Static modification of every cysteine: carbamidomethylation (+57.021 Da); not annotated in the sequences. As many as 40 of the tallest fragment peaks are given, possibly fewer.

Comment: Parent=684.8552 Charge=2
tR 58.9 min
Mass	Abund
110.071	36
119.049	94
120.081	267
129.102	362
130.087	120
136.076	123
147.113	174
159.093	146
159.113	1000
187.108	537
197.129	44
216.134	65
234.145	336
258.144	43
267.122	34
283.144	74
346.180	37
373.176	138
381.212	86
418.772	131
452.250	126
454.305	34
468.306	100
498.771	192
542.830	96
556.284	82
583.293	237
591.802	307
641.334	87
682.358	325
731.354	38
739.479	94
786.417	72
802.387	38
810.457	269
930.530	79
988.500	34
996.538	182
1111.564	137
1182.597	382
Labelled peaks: 147.113 (y(1)); 234.145 (y(2)); 381.212 (y(3)); 452.250 (y(4)); 583.293 (y(5)); 682.358 (y(6)); 810.457 (y(7)); 996.538 (y(8)); 498.771 (y(8)++); 1111.564 (y(9)); 556.284 (y(9)++); 1182.597 (y(10)); 591.802 (y(10)++); 641.334 (y(11)++); 187.108 (b(2)); 258.144 (b(3)); 373.176 (b(4)); 786.417 (b(7)); 988.500 (b(9)); 129.102 (y(1)-H2O); 130.087 (y(1)-NH3); 216.134 (y(2)-H2O); 159.113 (a(2)); 120.081 (F immonium); 159.093 (W immonium)
Top hit: SVADWKVMAFSK
Conf.: 99%
Alternatives: none
Molecular formula: C63H97N15O17S
Mass error: +3.7 ppm
Matched intensity: 84%
Source protein: Eukaryotic translation initiation factor 2-alpha kinase 3 (EIF2AK3, Q9NZJ5)
Position in protein: 313-324
Precursor neutral mass: 1367.696 Da
Residues the ladder does not order: none

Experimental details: In terms of species, the sample is from Homo sapiens. The sample: strain: SUP-B15; material: cells; extract: HLA class I bound peptides (immunoprecipitation); method: Q Exactive. The technique used to fragment the peptides was HCD.